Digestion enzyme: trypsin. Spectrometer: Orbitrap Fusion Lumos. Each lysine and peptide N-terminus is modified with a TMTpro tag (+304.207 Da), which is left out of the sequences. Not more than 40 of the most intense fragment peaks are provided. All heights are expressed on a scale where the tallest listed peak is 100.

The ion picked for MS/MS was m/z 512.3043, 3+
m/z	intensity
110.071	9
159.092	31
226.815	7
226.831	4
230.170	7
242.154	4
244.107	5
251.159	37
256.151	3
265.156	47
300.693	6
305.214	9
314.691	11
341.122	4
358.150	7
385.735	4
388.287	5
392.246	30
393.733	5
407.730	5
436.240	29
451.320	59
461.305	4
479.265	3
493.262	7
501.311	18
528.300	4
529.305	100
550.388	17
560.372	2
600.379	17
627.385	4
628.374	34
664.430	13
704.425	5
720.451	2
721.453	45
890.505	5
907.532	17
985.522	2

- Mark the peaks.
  [(451.32, "y1 +K"), (550.39, "y2 +V"), (664.43, "y3 +N"), (721.45, "y4 +G"), (907.53, "y5 +W"), (392.25, "b1 +S"), (529.31, "b2 +H"), (265.16, "b2^2"), (628.37, "b3 +V"), (314.69, "b3^2"), (407.73, "b4^2 +W"), (436.24, "b5^2 +G"), (985.52, "b6 +N"), (493.26, "b6^2"), (704.43, "y4-NH3"), (890.51, "y5-NH3"), (256.15, "b2-H2O^2"), (501.31, "a2"), (600.38, "a3"), (244.11, "int(WG)"), (358.15, "int(WGN)"), (110.07, "immonium H"), (159.09, "immonium W"), (305.21, "whole tag")]

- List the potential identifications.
  SHVWGNVK
Posterior probability: 99%

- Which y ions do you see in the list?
  y1, y2, y3, y4 and y5.

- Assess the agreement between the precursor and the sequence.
  The m/z should be 512.3044 in theory, so the error is -0.1 ppm.

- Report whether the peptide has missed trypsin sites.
  None.

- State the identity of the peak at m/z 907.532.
  The ion y5 gives the peak at m/z 907.532; it corresponds to the last 5 residues (WGNVK), charge 1+.